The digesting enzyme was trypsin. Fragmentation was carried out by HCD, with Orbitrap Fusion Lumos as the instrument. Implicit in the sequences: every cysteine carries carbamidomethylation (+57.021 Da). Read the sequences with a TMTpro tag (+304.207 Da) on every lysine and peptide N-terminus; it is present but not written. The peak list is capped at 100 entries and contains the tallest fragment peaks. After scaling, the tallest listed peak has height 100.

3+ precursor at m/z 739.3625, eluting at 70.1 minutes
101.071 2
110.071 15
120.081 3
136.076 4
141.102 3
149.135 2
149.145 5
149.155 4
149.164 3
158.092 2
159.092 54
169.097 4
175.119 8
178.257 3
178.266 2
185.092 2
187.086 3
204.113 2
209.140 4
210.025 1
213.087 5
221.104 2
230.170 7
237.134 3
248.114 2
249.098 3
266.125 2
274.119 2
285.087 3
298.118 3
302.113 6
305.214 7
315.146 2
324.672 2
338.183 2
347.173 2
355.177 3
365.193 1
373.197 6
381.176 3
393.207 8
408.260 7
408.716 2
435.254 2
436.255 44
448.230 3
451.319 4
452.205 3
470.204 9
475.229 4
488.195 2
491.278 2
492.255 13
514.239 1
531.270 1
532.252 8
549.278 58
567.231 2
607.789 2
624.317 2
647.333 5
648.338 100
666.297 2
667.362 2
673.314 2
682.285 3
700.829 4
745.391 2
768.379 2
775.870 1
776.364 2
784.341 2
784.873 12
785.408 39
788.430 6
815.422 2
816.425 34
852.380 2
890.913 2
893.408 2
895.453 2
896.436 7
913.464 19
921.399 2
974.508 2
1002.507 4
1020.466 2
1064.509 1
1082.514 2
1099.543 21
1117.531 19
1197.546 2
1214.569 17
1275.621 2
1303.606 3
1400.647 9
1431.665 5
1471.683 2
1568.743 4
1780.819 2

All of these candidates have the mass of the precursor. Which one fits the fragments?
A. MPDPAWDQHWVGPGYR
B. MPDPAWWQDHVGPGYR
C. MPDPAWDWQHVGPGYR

MPDPAWDWQHVGPGYR, choice C. b and y ions matched to peaks: 21 for A, 22 for B and 25 for C.

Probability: 99%
Ion assignments:
* 101.071 = immonium Q
* 110.071 = immonium H
* 136.076 = immonium Y
* 141.102 = int. PA-CO
* 158.092 = y1-NH3
* 159.092 = immonium W
* 169.097 = int. PA
* 175.119 = y1
* 185.092 = int. PD-CO
* 209.140 = int. HV-CO
* 213.087 = int. PD
* 237.134 = int. HV
* 266.125 = int. QH
* 274.119 = int. WD-CO
* 302.113 = int. WD
* 305.214 = cleaved tag
* 315.146 = int. WQ
* 338.183 = y2
* 355.177 = int. PAW
* 365.193 = int. QHV
* 381.176 = int. PDPA
* 393.207 = y7++
* 408.260 = a1
* 436.255 = b1
* 452.205 = int. WQH
* 470.204 = int. DPAW
* 475.229 = y4-NH3
* 488.195 = int. WDW
* 492.255 = y4
* 532.252 = y5-NH3
* 549.278 = y5
* 567.231 = int. DWQH
* 607.789 = y10++
* 648.338 = b3
* 682.285 = int. PDPAWD
* 700.829 = y11++
* 745.391 = b4
* 768.379 = y7-NH3
* 775.870 = b10-H2O++
* 776.364 = b10-NH3++
* 784.341 = int. PAWDWQ
* 784.873 = b10++
* 785.408 = y7
* 788.430 = a5
* 816.425 = b5
* 890.913 = y15++
* 896.436 = y8-NH3
* 913.464 = y8
* 974.508 = a6
* 1002.507 = b6
* 1082.514 = y9-NH3
* 1099.543 = y9
* 1117.531 = b7
* 1197.546 = y10-NH3
* 1214.569 = y10
* 1275.621 = a8
* 1303.606 = b8
* 1400.647 = y11
* 1431.665 = b9
* 1471.683 = y12
* 1568.743 = b10
* 1780.819 = y15